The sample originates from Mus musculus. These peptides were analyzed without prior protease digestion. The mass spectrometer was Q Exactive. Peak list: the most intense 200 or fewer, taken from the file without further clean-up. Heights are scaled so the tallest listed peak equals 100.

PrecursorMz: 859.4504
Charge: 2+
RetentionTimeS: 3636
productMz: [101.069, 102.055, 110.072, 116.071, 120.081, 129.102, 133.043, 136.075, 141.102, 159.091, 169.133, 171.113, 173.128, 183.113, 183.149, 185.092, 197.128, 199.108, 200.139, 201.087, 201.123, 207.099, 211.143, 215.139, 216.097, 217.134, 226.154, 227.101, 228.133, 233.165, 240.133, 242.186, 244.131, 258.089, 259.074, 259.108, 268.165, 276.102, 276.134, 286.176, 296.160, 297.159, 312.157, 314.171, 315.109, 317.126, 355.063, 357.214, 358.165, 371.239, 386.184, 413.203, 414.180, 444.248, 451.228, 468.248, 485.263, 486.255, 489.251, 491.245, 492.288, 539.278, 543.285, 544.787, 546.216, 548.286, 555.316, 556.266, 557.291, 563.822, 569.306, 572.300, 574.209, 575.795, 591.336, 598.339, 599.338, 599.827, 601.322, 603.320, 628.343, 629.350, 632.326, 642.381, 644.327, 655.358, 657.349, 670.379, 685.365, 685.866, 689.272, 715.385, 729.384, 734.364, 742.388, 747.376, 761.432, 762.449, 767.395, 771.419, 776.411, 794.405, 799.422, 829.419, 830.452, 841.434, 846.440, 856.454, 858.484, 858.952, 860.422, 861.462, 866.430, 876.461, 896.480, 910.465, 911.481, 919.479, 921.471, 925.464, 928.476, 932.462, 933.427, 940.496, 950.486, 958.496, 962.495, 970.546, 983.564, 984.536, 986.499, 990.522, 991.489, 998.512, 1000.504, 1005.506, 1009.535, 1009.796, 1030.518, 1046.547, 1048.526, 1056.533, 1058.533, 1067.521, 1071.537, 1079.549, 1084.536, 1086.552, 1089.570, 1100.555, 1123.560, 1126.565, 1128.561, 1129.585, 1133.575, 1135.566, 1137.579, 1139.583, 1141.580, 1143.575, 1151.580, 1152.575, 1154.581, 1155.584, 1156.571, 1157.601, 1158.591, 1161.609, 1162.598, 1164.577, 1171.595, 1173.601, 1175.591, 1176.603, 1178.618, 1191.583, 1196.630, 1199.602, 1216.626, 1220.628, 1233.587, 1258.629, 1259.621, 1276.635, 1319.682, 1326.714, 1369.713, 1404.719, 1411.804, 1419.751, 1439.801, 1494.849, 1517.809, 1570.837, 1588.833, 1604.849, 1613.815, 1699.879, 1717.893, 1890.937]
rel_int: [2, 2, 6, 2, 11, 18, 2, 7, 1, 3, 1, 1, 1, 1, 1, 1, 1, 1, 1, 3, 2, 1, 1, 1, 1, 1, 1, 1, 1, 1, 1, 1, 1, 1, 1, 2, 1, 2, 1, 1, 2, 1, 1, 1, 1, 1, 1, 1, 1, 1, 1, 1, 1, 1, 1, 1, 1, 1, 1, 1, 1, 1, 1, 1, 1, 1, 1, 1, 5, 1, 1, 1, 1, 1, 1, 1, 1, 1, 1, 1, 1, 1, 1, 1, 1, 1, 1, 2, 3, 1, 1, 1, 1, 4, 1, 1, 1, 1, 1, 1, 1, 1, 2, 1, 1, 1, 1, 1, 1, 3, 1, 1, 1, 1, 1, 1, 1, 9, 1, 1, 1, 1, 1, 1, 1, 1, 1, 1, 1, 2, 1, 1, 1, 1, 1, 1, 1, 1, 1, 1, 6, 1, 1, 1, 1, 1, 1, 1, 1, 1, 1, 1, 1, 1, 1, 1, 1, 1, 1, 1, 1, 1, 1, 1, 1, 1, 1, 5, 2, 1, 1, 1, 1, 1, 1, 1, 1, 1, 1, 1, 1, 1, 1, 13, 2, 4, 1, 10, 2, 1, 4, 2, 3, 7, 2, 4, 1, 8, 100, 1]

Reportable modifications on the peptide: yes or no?
Yes. Modification entry: acetylation on the N-terminus.

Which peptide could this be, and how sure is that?
#1 [Acetyl]-ASLKDLEGKWRLME	very strong

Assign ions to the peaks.
Imm-E (102.06) | Imm-W (159.09) | b2 (201.09) | a3 (286.18) | b3-H2O (296.16) | b3 (314.17) | internal-LKD (357.21) | internal-SLKD (444.25) | internal-KDLE (486.26) | b5-H2O (539.28) | y4 (548.29) | b5 (557.29) | y9-H2O++ (572.30) | a6 (642.38) | b11-NH3++ (655.36) | b6 (670.38) | y5 (734.36) | a7 (771.42) | y13-NH3++ (794.41) | b7 (799.42) | y7 (919.48) | b9 (984.54) | y8-H2O (1030.52) | y8 (1048.53) | y9 (1161.61) | y10-H2O (1258.63) | y10-NH3 (1259.62) | y10 (1276.64) | b11 (1326.71) | y11 (1404.72) | a12 (1411.80) | b12 (1439.80) | y12 (1517.81) | b13 (1570.84) | y13 (1604.85) | p (1717.89)